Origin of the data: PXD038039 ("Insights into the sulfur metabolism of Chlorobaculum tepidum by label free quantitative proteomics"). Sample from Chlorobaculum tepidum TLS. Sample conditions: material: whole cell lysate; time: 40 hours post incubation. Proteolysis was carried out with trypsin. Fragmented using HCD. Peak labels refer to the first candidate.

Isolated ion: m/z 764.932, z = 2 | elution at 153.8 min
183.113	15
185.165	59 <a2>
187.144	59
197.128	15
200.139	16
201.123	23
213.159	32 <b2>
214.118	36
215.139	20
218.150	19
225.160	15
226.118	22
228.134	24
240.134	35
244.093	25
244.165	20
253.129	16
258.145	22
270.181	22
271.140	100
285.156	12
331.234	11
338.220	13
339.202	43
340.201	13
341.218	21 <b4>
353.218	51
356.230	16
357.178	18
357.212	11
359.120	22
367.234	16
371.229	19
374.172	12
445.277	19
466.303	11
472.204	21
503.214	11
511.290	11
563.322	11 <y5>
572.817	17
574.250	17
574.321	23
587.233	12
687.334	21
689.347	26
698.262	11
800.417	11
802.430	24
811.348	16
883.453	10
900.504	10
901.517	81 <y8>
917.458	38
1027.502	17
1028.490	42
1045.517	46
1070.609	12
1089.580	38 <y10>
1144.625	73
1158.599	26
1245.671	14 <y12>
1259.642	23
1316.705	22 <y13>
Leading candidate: IVAGVGMPQLTAIMK
Match probability: 0.90
Mods: none; Formula: C68H121N17O18S2; Calculated mass: 1527.8517 Da; Bonds covered: 6 of 14; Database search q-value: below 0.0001; Protein match: Inosine-5'-monophosphate dehydrogenase (guaB, Q8KCW4); Species: Chlorobaculum tepidum; Observed mass: 1527.849 Da; Order taken from the database: I1-V2, G6-M7, P8-L10, T11-K15